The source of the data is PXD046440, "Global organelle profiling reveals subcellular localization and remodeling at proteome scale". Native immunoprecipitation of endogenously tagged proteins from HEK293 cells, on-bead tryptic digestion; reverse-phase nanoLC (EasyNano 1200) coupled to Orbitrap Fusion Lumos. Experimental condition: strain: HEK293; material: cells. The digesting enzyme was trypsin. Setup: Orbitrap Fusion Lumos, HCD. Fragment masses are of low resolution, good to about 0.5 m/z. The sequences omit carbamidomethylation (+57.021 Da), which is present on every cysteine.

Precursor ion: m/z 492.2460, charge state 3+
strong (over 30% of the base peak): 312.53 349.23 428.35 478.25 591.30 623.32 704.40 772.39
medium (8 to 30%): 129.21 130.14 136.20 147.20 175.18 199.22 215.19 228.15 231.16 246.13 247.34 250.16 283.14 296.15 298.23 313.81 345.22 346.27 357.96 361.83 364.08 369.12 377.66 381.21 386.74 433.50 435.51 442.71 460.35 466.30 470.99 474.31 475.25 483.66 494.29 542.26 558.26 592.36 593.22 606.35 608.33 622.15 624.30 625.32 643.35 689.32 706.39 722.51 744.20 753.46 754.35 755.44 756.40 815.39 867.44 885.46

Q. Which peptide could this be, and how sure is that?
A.
  RHSLEVM(ox)NSMVR (good)
  RHSLEVMNSM(ox)VR (speculative)
Positional isomers that this scan does not fully resolve.

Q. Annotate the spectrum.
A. 591.30 y10++, 623.32 b5, 312.53 b5++, 704.40 b6-H2O, 722.51 b6, 361.83 b6++, 175.18 y1, 606.35 y5, 474.31 y4-H2O, 624.30 b5 13C, 753.46 y6, 494.29 b4, 381.21 b3, 435.51 b7++, 129.21 a1

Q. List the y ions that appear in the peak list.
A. y1, y5, y6 and y10.